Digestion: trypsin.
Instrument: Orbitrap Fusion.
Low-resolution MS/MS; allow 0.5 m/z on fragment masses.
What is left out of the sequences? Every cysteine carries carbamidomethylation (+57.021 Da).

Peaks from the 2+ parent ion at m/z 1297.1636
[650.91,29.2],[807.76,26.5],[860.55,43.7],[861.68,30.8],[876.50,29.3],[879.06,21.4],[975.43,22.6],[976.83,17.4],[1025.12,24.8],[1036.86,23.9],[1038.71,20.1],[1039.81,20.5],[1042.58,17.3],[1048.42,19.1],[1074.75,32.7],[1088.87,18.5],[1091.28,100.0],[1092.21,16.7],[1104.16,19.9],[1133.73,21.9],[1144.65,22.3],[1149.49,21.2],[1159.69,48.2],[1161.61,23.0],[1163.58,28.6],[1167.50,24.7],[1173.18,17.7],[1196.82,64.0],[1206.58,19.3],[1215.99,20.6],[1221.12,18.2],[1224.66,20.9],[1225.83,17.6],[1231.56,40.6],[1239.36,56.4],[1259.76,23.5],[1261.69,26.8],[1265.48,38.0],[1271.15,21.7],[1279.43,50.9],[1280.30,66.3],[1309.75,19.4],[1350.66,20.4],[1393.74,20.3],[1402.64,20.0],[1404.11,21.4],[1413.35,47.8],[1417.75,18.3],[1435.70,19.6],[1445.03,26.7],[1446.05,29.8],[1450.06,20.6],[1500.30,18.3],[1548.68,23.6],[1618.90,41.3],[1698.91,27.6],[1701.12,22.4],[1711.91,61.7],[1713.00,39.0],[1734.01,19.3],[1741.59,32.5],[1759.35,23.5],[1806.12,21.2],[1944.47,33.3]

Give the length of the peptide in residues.
A total of 25 residues.

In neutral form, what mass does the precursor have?
That works out to 2592.313 Da: (m/z − 1.00728) × 2.

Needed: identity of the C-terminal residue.
Arginine, written R.

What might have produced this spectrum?
DSPLPQDEPGIGEVALDPIFLGASR, 0.99

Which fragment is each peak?
* 860.55 = y8
* 975.43 = y9
* 1088.87 = y10
* 1159.69 = y11
* 1445.03 = y14
* 1711.91 = y17
* 1042.58 = y20^2
* 1091.28 = y21^2
* 1149.49 = b11
* 1206.58 = b12
* 1618.90 = b16
* 1734.01 = b17
* 1417.75 = b14-NH3
* 861.68 = y8+i
* 1446.05 = y14+i
* 1713.00 = y17+i

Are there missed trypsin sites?
Missed cleavages: none.

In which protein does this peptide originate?
Uncharacterized protein (KP509_37G020300, A0A8T2Q720), residues 540 to 564.

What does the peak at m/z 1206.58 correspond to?
Peak m/z 1206.58 -> b12: the first 12 residues (DSPLPQDEPGIG), charge 1+.

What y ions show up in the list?
y8, y9, y10, y11, y14, y17, y20 and y21.